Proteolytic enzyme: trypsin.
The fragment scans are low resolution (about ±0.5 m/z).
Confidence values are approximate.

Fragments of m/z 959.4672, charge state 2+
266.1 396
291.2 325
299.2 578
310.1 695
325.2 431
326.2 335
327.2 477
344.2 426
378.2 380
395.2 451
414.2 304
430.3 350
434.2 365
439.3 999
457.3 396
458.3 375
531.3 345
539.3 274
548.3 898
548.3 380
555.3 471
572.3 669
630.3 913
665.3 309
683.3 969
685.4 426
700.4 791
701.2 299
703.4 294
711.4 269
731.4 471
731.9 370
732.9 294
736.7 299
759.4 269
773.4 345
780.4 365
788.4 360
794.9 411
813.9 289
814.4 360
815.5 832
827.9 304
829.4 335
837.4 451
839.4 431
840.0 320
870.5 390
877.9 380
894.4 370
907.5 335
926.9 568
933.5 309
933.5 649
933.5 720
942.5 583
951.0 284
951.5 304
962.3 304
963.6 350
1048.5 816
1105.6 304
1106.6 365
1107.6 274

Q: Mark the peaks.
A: y4 = 434.2, y5 +N = 548.3, y6 +H = 685.4, y8 +TF = 933.5, y9 +D = 1048.5, y10 +G = 1105.6, y13^2 +DQL = 731.4, b3 +NQT = 344.2, b4 +I = 457.3, b5 +D = 572.3, b6 +Q = 700.4, b8 +LG = 870.5, b3-NH3 = 327.2, b4-H2O = 439.3, b5-NH3 = 555.3, b6-NH3 = 683.3, b6+i = 701.2

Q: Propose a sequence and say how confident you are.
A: NQTIDQLGDTFHNTSVK - 0.99

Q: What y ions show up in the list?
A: y4, y5, y6, y8, y9, y10 and y13.

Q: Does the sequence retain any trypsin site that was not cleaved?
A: It has none.

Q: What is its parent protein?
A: Protein transport protein BET1 (BET1, P22804), residues 87 to 103.

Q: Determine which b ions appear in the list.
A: b3, b4, b5, b6 and b8.